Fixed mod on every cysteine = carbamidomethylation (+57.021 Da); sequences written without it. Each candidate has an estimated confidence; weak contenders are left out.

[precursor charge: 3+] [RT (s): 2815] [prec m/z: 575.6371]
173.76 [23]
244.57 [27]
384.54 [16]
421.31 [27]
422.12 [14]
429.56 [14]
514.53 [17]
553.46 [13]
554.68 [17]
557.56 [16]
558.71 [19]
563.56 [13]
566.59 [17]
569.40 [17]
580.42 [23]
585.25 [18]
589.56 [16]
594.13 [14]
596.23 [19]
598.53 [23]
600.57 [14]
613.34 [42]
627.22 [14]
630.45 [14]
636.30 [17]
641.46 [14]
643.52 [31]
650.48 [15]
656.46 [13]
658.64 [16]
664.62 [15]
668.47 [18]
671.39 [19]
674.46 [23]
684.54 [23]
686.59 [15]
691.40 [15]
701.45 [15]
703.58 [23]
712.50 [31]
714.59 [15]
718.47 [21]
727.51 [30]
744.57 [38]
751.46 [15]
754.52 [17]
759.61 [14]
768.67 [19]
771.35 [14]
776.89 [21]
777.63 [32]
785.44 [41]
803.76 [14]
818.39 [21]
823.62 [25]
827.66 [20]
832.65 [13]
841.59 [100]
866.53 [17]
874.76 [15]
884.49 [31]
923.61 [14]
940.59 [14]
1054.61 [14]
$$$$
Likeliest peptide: ATVFDHNVPTGQTLPK
ID confidence: firm
Modifications: none
Error: +0.1 ppm
Explained intensity: 30%
Protein's organism: Pogona vitticeps
Measured neutral mass: 1723.889 Da
Peak labels:
- 643.52: y6
- 744.57: y7
- 841.59: y8
- 421.31: y8++
- 940.59: y9
- 1054.61: y10
- 827.66: y15++
- 671.39: b6
- 785.44: b7
- 884.49: b8
- 569.40: y5-NH3
- 866.53: b8-H2O
- 727.51: y13++ or y7-NH3

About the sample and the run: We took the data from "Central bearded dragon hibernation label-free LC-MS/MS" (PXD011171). Material from Pogona vitticeps was analysed. Proteolysis was carried out with trypsin. Instrument for these spectra: Orbitrap Fusion Lumos. Fragment tolerance: 0.5 m/z.